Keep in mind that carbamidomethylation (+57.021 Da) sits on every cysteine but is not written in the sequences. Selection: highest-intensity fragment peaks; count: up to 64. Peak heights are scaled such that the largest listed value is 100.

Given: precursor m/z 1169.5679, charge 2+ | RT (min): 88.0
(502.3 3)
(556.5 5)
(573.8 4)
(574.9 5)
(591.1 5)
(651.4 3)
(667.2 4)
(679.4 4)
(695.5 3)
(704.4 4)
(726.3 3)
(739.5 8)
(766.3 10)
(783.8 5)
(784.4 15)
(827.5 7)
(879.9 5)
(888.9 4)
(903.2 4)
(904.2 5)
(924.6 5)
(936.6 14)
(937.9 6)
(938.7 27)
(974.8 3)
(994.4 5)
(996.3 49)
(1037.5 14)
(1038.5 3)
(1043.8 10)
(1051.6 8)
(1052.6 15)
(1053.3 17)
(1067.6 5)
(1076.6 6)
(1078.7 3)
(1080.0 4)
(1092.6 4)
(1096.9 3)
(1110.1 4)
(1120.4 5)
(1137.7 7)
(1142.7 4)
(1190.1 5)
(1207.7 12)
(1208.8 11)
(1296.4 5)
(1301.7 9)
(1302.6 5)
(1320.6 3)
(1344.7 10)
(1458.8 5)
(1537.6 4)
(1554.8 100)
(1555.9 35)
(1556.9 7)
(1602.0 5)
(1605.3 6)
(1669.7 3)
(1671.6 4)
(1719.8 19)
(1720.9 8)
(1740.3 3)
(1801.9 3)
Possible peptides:
  VSGFFMDPLGIHRFDGVDISE, very high
Modifications: none
Formula: C106H156N26O32S
Calculated monoisotopic mass: 2337.1100 Da
Share of listed intensity explained: 57%
Bonds covered: 9 of 20
Order taken from the database: V1-S2, G3-D7, P8-L9, I11-H12, R13-D15, G16-V17, S20-E21
Assignments:
(502.3 3) "?"
(556.5 5) "?"
(573.8 4) "?"
(574.9 5) "?"
(591.1 5) "?"
(651.4 3) "?"
(667.2 4) "?"
(679.4 4) "?"
(695.5 3) "?"
(704.4 4) "?"
(726.3 3) "?"
(739.5 8) "?"
(766.3 10) "b7-H2O"
(783.8 5) "?"
(784.4 15) "b7"
(827.5 7) "?"
(879.9 5) "?"
(888.9 4) "?"
(903.2 4) "?"
(904.2 5) "?"
(924.6 5) "?"
(936.6 14) "?"
(937.9 6) "?"
(938.7 27) "b17^2+"
(974.8 3) "?"
(994.4 5) "b9"
(996.3 49) "b18^2+"
(1037.5 14) "y9"
(1038.5 3) "y9 isotope"
(1043.8 10) "?"
(1051.6 8) "b10"
(1052.6 15) "b19^2+"
(1053.3 17) "?"
(1067.6 5) "?"
(1076.6 6) "y19^2+"
(1078.7 3) "?"
(1080.0 4) "?"
(1092.6 4) "?"
(1096.9 3) "?"
(1110.1 4) "?"
(1120.4 5) "?"
(1137.7 7) "?"
(1142.7 4) "?"
(1190.1 5) "?"
(1207.7 12) "?"
(1208.8 11) "?"
(1296.4 5) "?"
(1301.7 9) "b12"
(1302.6 5) "b12 isotope"
(1320.6 3) "?"
(1344.7 10) "y12"
(1458.8 5) "?"
(1537.6 4) "?"
(1554.8 100) "y14"
(1555.9 35) "y14 isotope"
(1556.9 7) "?"
(1602.0 5) "?"
(1605.3 6) "?"
(1669.7 3) "?"
(1671.6 4) "?"
(1719.8 19) "b15"
(1720.9 8) "b15 isotope"
(1740.3 3) "?"
(1801.9 3) "?"

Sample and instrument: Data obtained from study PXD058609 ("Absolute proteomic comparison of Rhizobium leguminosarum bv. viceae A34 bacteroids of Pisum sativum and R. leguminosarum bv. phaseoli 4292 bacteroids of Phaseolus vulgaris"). Bacteroid proteomes of near isogenic Rhizobium leguminosarum strains were compared between pea nodules (bv. viciae A34) and common bean nodules (bv. phaseoli 4292). Absolute protein abundance was measured with a Hi3 spike-in standard, using three biological replicates each run three times. The proteins underwent trypsin digestion. Spectra were recorded on LTQ Orbitrap using CID fragmentation. Low-resolution MS/MS; allow 0.5 m/z on fragment masses.